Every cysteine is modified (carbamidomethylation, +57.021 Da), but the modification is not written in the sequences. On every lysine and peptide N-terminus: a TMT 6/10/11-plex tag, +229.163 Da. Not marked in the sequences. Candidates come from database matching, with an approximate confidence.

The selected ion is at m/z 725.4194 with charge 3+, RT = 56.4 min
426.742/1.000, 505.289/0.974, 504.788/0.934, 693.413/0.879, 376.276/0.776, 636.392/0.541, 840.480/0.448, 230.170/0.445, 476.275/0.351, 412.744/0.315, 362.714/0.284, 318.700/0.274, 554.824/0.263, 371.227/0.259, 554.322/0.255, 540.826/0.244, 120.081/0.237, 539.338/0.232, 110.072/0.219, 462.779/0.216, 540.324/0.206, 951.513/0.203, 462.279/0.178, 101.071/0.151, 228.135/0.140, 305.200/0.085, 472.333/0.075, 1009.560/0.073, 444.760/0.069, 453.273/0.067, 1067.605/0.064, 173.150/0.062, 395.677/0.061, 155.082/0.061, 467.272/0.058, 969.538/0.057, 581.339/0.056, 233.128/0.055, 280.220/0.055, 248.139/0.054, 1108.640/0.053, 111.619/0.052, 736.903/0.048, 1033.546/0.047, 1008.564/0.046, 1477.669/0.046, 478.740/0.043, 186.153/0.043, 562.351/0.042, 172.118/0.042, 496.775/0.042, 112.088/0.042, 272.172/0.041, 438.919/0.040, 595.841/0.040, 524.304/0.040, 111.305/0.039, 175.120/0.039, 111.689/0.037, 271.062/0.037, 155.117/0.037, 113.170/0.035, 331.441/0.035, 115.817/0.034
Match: LLH(ox)DQVGVVQFGPYK (0.25)
Precursor neutral mass: 2173.236 Da
Fragment ions: 101.07 [imm. Q], 110.07 [imm. H], 120.08 [imm. F], 155.08 [internal GP], 228.14 [internal QV], 230.17 [intact tag], 305.20 [b3(2+)], 318.70 [y3(2+)], 362.71 [b4(2+)], 376.28 [y1], 426.74 [b5(2+)], 467.27 [b6-18(2+)], 476.28 [b6(2+)], 504.79 [b7(2+)], 505.29 [b7(2+) iso1], 539.34 [y2], 554.32 [b8(2+)], 554.82 [b8(2+) iso1], 636.39 [y3], 693.41 [y4], 840.48 [y5], 951.51 [y6-17], 1008.56 [b7], 1067.61 [y7]

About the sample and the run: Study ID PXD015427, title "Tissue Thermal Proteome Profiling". Source organism: Rattus norvegicus. Enzymatic digestion was performed using trypsin. MS instrument: Q Exactive | fragmentation: HCD.